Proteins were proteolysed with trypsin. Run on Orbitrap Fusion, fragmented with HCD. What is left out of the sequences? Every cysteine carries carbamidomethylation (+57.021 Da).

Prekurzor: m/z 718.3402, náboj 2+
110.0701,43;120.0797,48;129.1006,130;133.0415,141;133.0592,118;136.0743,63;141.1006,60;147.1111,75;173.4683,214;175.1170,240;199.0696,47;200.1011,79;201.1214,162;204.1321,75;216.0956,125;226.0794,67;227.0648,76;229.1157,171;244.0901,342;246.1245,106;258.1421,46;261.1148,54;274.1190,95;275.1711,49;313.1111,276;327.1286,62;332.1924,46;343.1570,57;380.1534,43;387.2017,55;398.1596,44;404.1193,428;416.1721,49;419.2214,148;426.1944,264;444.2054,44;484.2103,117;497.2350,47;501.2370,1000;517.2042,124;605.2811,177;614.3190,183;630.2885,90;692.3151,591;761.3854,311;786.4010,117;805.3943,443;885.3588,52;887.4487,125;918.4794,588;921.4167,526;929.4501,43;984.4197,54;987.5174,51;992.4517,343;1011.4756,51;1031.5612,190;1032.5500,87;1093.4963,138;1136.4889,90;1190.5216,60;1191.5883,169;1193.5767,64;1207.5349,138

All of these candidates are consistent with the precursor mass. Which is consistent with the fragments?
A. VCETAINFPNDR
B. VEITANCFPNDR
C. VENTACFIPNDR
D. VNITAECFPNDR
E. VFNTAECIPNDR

Option: C; peptide: VENTACFIPNDR.

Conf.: 0.90
Peak labels:
Imm-F	120.0797
Imm-C(cam)	133.0415
y1	175.1170
a2	201.1214
b2	229.1157
internal-PND	327.1286
b3	343.1570
internal-ENTA	416.1721
b4-H2O	426.1944
b4	444.2054
y4-NH3	484.2103
b5-H2O	497.2350
y4	501.2370
y5	614.3190
y6	761.3854
y7	921.4167
y8	992.4517
y9	1093.4963
y10-NH3	1190.5216
y10	1207.5349